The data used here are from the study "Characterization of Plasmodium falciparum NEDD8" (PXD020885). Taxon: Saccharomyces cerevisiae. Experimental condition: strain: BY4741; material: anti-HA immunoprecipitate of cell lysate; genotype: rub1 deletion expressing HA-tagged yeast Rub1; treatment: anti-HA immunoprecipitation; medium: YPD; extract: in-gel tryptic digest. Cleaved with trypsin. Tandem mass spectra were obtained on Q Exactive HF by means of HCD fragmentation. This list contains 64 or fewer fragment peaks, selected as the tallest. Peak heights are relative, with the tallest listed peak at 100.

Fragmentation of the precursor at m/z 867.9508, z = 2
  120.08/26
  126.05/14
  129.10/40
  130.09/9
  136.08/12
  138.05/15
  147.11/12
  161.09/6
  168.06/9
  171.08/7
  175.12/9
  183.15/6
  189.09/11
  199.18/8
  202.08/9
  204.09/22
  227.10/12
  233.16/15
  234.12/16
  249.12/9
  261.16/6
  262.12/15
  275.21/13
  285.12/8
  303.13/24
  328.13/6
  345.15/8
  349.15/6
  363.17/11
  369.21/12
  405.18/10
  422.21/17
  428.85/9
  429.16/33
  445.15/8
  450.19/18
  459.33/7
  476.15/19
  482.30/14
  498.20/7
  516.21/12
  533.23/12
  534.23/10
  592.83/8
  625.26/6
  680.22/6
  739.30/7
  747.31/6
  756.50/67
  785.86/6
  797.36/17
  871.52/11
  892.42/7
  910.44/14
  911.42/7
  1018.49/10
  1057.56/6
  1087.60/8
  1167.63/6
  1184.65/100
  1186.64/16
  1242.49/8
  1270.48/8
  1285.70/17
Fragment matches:
ion	m/z
y1 +K	147.11
y2 +K	275.21
y4 +AI	459.33
y7 +PLS	756.50
y8 +D	871.52
y10 +SE	1087.60
y11 +P	1184.65
y11++	592.83
y12 +T	1285.70
b2 +TS	189.09
b3 +N	303.13
b4 +F	450.19
y1-H2O	129.10
y1-NH3	130.09
y11-NH3	1167.63
b2-H2O	171.08
b3-H2O	285.12
b5-H2O	533.23
a2	161.09
a4	422.21
int. SN	202.08
int. NF-CO	234.12
int. FT	249.12
int. NF	262.12
int. NFT-H2O	345.15
int. SNF	349.15
int. NFT	363.17
int. PLSA	369.21
int. PSED	429.16
int. PLSAI	482.30
F immonium	120.08
Best candidate: TSNFTPSEDPLSAIKK - 0.99
Calculated mass: 1733.8836 Da | Mass error: +2.0 ppm | Bonds covered: 10 of 15 | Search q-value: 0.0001 | Protein match: SCF-associated factor 1 (SAF1, P38352) | Order not shown by the fragments: T1-S2, S7-E8, P10-S12, A13-I14